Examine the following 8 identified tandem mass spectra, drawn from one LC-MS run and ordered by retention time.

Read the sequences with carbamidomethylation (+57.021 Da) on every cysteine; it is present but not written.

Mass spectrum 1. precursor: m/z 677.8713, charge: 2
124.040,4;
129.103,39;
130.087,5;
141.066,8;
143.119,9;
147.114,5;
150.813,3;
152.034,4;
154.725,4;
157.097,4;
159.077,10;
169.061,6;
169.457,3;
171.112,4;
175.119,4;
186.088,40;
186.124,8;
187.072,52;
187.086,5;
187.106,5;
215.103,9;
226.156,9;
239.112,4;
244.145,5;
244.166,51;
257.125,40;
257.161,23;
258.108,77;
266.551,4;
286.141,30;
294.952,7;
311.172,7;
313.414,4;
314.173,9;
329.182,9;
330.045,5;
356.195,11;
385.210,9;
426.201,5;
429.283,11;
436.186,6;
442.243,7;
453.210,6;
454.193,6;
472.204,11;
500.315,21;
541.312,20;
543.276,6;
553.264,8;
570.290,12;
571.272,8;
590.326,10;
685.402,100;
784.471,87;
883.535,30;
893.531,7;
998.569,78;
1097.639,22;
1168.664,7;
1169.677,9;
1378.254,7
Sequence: GQ[Deamidated]AVDVVGQAGKPK
Est. probability: 95%
Annotated peaks: 129.103: y1-H2O, 130.087: y1-NH3, 143.119: internal AV-CO, 147.114: y1, 157.097: internal VG, 159.077: a2, 169.061: b2-H2O, 171.112: internal AV, 186.088: internal GQ, 186.124: internal GK, 187.072: b2, 187.106: internal VD-CO, 215.103: internal VD, 226.156: y2-H2O, 244.166: y2, 257.125: internal GQA, 257.161: internal AGK, 258.108: b3, 286.141: internal AVD, 314.173: internal VDV, 356.195: internal VGQA, 385.210: internal AVDV, 429.283: y4, 454.193: b5-H2O, 472.204: b5, 500.315: y5, 543.276: a6, 553.264: b6-H2O, 571.272: b6, 685.402: y7, 784.471: y8, 883.535: y9, 998.569: y10, 1097.639: y11, 1168.664: y12, 1169.677: y12 iso1

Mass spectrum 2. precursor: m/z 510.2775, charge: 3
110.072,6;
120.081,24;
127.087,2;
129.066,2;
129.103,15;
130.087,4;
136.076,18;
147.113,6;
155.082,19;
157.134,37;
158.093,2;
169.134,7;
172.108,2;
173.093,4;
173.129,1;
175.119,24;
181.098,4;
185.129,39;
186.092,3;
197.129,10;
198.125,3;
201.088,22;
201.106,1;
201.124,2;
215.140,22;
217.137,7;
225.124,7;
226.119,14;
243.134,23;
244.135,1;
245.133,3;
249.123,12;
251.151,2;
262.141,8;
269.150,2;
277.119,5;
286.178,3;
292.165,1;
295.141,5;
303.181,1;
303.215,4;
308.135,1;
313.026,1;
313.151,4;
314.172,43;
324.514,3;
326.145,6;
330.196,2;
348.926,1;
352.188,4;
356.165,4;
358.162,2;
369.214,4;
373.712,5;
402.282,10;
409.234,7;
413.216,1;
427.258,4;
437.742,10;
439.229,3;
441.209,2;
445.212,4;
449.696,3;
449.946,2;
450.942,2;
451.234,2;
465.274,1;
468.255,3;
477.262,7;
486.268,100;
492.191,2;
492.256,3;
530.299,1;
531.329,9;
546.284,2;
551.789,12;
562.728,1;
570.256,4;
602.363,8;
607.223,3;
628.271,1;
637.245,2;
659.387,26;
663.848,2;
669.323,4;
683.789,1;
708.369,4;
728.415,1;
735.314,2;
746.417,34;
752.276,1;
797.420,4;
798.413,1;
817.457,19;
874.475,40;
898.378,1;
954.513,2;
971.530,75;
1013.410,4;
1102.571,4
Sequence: IAELMPGASGAEVKGV
Est. probability: 90%
Annotated peaks: 127.087: internal PG-CO, 129.066: internal GA, 155.082: internal PG, 157.134: a2, 173.093: internal AE-CO, 185.129: b2, 201.088: internal AE, 245.133: internal LM, 286.178: a3, 314.172: b3, 330.196: y7²⁺, 373.712: y8²⁺, 402.282: y4, 409.234: y9²⁺, 427.258: b4, 437.742: y10²⁺, 477.262: y11-H2O²⁺, 486.268: y11²⁺, 531.329: y5, 551.789: y12²⁺, 602.363: y6, 659.387: y7, 663.848: y14-H2O²⁺, 708.369: y15²⁺, 728.415: y8-H2O, 746.417: y8, 817.457: y9, 874.475: y10, 954.513: y11-NH3, 971.530: y11, 1102.571: y12

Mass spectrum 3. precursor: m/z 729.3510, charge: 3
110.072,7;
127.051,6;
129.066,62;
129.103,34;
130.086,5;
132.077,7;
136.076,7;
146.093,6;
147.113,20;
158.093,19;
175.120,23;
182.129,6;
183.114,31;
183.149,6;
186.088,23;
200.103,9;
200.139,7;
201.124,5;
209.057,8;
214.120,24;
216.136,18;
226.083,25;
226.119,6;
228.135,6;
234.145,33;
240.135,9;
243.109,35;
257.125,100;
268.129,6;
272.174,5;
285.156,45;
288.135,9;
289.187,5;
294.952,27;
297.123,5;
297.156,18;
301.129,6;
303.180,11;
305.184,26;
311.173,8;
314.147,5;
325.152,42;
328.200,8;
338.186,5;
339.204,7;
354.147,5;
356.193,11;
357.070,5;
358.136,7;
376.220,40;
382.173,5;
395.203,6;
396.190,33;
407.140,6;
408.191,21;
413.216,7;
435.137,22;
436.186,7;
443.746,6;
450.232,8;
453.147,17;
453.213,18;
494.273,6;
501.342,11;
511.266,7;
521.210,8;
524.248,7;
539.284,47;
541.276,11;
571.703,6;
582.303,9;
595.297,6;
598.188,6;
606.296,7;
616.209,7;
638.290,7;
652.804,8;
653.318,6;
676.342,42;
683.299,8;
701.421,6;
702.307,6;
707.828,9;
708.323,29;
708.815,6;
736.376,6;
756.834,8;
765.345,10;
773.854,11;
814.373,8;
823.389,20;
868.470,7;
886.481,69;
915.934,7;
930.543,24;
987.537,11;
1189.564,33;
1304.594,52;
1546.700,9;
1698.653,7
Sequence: [Carbamyl]-AQVNAVNQNGCTPLHYAASK
Est. probability: 90%
Annotated peaks: 110.072: imm. H, 129.103: y1-H2O, 130.086: y1-NH3, 136.076: imm. Y, 147.113: y1, 216.136: y2-H2O, 226.083: b2-NH3, 234.145: y2, 243.109: b2, 285.156: internal VNA, 305.184: y3, 325.152: b3-NH3, 376.220: y4, 413.216: internal QVNA, 443.746: y8²⁺, 494.273: y9²⁺, 511.266: internal PLHY, 539.284: y5, 582.303: internal PLHYA, 676.342: y6, 868.470: y8-H2O, 886.481: y8, 987.537: y9

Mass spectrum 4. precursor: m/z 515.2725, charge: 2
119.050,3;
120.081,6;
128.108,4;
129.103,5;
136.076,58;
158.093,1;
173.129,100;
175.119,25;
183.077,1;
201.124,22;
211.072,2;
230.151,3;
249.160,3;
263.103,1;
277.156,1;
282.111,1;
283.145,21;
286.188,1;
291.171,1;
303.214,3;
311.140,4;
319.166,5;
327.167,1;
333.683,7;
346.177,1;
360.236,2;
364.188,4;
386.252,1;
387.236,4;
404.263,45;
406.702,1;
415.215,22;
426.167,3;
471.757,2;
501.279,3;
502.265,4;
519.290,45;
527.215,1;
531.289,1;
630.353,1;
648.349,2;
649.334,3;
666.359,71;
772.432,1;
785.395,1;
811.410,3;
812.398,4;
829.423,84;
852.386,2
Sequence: SLYFDTKR
Est. probability: 99%
Annotated peaks: 120.081: imm. F, 136.076: imm. Y, 158.093: y1-NH3, 173.129: a2, 175.119: y1, 201.124: b2, 230.151: internal TK, 249.160: internal LY-CO, 263.103: internal FD, 277.156: internal LY, 283.145: internal YF-CO, 286.188: y2-NH3, 303.214: y2, 311.140: internal YF, 333.683: y5²⁺, 346.177: b3-H2O, 364.188: b3, 386.252: y3-H2O, 387.236: y3-NH3, 404.263: y3, 406.702: y6-NH3²⁺, 415.215: y6²⁺, 426.167: internal YFD, 471.757: y7²⁺, 501.279: y4-H2O, 502.265: y4-NH3, 519.290: y4, 527.215: internal YFDT, 648.349: y5-H2O, 649.334: y5-NH3, 666.359: y5, 811.410: y6-H2O, 812.398: y6-NH3, 829.423: y6

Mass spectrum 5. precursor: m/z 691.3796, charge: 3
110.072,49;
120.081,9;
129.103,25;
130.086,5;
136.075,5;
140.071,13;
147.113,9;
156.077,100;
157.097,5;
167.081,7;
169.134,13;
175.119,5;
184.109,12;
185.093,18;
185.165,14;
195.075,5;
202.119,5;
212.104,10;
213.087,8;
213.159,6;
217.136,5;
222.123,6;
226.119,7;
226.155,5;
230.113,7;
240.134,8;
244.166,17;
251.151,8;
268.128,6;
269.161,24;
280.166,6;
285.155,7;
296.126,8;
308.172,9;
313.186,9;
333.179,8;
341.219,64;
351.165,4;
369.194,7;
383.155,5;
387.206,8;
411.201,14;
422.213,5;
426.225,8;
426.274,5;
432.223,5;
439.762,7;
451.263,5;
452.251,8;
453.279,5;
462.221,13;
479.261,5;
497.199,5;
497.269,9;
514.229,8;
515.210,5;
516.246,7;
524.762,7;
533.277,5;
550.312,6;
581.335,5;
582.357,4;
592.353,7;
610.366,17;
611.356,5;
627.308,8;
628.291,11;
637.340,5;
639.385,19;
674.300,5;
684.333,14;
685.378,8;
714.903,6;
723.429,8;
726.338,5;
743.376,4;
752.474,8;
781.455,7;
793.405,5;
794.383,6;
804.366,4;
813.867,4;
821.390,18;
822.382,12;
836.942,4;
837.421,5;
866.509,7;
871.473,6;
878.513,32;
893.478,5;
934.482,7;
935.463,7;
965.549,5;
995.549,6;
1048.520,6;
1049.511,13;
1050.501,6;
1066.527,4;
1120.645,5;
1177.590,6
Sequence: QTTSNLGHLNKPSIQALIH
Est. probability: 99%
Annotated peaks: 110.072: imm. H, 156.077: y1, 157.097: internal PS-CO, 167.081: internal PS-H2O, 185.093: internal PS, 202.119: a2, 212.104: b2-H2O, 213.087: b2-NH3, 226.155: internal KP, 230.113: b2, 251.151: y2-H2O, 269.161: y2, 285.155: internal NLG, 308.172: internal LGH, 313.186: internal KPS, 411.201: b8-H2O²⁺, 422.213: internal NLGH, 426.274: internal KPSI, 439.762: y8²⁺, 453.279: y4, 497.269: internal PSIQA, 514.229: b5-H2O, 515.210: b5-NH3, 524.762: b10-H2O²⁺, 581.335: y5, 627.308: b6-H2O, 628.291: b6-NH3, 637.340: b12-H2O²⁺, 684.333: b7-H2O, 685.378: prec-H2O³⁺, 781.455: y7, 821.390: b8-H2O, 822.382: b8-NH3, 836.942: b16-H2O²⁺, 837.421: b16-NH3²⁺, 871.473: y16²⁺, 878.513: y8, 893.478: b17-H2O²⁺, 934.482: b9-H2O, 935.463: b9-NH3, 1048.520: b10-H2O, 1049.511: b10-NH3, 1066.527: b10, 1120.645: y10, 1177.590: b11-NH3

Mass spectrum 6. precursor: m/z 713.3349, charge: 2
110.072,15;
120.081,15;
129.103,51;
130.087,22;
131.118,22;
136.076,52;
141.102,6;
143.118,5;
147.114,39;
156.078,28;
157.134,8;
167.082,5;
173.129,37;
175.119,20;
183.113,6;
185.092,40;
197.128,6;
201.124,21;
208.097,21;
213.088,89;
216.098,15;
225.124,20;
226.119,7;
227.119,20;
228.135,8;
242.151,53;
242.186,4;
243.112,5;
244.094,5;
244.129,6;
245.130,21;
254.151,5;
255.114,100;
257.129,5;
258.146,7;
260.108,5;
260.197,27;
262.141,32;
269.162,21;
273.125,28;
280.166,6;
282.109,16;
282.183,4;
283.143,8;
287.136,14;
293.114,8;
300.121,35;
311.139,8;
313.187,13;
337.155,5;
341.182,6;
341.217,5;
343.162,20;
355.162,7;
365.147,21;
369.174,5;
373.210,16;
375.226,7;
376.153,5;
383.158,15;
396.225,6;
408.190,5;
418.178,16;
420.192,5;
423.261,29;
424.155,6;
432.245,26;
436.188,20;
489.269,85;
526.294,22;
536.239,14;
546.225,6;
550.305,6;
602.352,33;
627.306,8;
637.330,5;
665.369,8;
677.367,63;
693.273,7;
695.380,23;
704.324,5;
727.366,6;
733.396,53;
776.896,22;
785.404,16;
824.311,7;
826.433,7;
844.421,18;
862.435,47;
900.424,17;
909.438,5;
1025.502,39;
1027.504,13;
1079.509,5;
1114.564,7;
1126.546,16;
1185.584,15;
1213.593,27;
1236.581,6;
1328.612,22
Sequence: PDSTYEMIGGLDK
Est. probability: 99%
Annotated peaks: 129.103: y1-H2O, 130.087: y1-NH3, 136.076: imm. Y, 147.114: y1, 185.092: a2, 213.088: b2, 228.135: internal IGG, 244.129: y2-H2O, 262.141: y2, 282.109: b3-H2O, 300.121: b3, 341.217: internal IGGL, 343.162: internal GGLD, 375.226: y3, 383.158: b4-H2O, 424.155: internal YEM, 432.245: y4, 489.269: y5, 546.225: b5-H2O, 602.352: y6, 693.273: b6, 704.324: prec-H2O²⁺, 733.396: y7, 824.311: b7, 844.421: y8-H2O, 862.435: y8, 1025.502: y9, 1126.546: y10, 1213.593: y11, 1328.612: y12
Looks chimeric with: LQATLDMQSGIIH, charge 2, m/z 713.87; its peaks: 156.078: y1, 242.151: b2, 269.162: y2, 313.187: b3, 785.404: y7, 900.424: y8, 1114.564: y10

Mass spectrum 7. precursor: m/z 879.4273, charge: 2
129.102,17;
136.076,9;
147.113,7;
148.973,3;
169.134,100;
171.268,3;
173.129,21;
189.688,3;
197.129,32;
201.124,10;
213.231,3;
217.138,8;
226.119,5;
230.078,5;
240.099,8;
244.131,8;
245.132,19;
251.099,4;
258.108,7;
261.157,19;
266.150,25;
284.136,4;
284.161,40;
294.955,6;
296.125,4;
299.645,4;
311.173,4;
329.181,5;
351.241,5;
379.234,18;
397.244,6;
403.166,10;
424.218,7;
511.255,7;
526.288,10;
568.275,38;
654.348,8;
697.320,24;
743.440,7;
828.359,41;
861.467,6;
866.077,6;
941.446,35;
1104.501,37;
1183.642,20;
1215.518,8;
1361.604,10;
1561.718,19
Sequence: PVSLEQYLMEGSYNK
Est. probability: 99%
Annotated peaks: 129.102: y1-H2O, 136.076: imm. Y, 147.113: y1, 169.134: a2, 173.129: internal SL-CO, 197.129: b2, 201.124: internal SL, 217.138: internal LM-CO, 240.099: internal EQ-H2O, 244.131: y2-NH3, 245.132: internal LM, 258.108: internal EQ, 261.157: y2, 266.150: b3-H2O, 284.161: b3, 379.234: b4-H2O, 397.244: b4, 424.218: y3, 511.255: y4, 526.288: b5, 568.275: y5, 654.348: b6, 697.320: y6, 828.359: y7, 941.446: y8, 1104.501: y9, 1215.518: y10-NH3, 1361.604: y11, 1561.718: y13

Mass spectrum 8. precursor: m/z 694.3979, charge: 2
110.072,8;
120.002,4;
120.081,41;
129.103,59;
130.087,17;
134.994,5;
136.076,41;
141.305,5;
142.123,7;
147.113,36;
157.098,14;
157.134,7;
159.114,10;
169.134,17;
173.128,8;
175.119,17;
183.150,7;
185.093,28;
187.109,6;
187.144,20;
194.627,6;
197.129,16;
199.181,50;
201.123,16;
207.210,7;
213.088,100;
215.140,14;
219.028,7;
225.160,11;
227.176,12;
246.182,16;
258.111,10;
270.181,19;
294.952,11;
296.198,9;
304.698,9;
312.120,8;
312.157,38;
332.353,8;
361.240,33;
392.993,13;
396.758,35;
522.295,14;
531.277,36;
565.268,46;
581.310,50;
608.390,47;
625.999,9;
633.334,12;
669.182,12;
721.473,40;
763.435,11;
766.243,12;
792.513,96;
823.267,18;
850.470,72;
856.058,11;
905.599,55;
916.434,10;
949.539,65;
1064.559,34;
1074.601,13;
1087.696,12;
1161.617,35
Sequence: LLPDVSLQEFVK
Est. probability: 99%
Annotated peaks: 120.081: imm. F, 129.103: y1-H2O, 130.087: y1-NH3, 147.113: y1, 199.181: a2, 227.176: b2, 246.182: y2, 312.157: internal PDV, 522.295: y4, 581.310: y10²⁺, 763.435: y6, 850.470: y7, 949.539: y8, 1064.559: y9, 1161.617: y10

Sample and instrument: Sample from Homo sapiens. For these spectra the fragmentation method was HCD.